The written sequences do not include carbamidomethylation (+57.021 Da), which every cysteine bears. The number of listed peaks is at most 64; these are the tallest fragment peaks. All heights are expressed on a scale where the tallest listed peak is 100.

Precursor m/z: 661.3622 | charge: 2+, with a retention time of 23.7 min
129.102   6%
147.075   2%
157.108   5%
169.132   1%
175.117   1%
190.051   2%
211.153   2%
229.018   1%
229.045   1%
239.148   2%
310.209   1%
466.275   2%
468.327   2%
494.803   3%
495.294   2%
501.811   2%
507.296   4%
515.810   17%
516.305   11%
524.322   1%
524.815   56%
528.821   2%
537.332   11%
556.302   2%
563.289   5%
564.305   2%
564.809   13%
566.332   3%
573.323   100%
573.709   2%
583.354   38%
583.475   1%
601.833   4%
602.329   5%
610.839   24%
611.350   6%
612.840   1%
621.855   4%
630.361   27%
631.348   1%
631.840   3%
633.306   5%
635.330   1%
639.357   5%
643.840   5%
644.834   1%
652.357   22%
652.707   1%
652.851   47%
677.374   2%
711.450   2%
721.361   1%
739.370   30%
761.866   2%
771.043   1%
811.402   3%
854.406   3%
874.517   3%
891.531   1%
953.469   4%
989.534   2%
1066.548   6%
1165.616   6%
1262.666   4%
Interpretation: RVIVDKYRDGT
Probability correct: 99%
PTMs: none
Chemical formula: C57H96N18O18
Matched intensity: 57%
Observed mass: 1320.710 Da
Fragment assignments:
- b2-NH3, 239.15
- b4, 468.33
- b8-NH3^2, 507.30
- b8^2, 515.81
- internal-DKYR, 563.29
- b9-NH3^2, 564.81
- b5-NH3, 566.33
- b9^2, 573.32
- b5, 583.35
- b10^2, 601.83
- precursor-H2O^2, 652.36
- precursor-NH3^2, 652.85
- b6, 711.45
- y6-H2O, 721.36
- y6, 739.37
- b7, 874.52
- y8, 953.47
- y9, 1066.55
- y10, 1165.62

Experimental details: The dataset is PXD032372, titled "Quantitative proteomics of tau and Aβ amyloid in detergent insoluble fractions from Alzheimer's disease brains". Sample source (organism): Homo sapiens. Sample conditions: material: frontal cortex; clinical group: Alzheimer's disease. The protein sample was treated with Lys-N for digestion. For these measurements the instrument was Orbitrap Eclipse and fragmentation was done by HCD.